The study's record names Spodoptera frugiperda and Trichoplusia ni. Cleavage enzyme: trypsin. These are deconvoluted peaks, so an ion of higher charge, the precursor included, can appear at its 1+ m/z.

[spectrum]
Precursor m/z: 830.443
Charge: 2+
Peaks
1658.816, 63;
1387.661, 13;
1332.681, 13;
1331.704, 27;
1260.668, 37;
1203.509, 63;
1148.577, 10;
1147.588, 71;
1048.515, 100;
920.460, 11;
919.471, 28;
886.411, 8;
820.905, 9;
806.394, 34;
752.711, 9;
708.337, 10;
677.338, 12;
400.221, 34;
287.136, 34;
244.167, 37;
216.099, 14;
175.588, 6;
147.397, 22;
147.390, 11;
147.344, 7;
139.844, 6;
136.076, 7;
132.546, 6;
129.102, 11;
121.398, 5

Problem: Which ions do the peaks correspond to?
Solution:
| m/z | ion |
|---|---|
| 677.34 | y(6) |
| 806.39 | y(7) |
| 919.47 | y(8) |
| 1048.52 | y(9) |
| 1147.59 | y(10) |
| 1260.67 | y(11) |
| 1331.70 | y(12) |
| 400.22 | b(4) |
| 129.10 | y(1)-H2O |
| 216.10 | SQ internal |
| 287.14 | SQA internal |

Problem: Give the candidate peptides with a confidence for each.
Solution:
1. ISQALVELETNSDLK (99%)

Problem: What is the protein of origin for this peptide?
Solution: Small ribosomal subunit protein eS7 (RpS7, Q962S0, Spodoptera frugiperda), residues 20 to 34.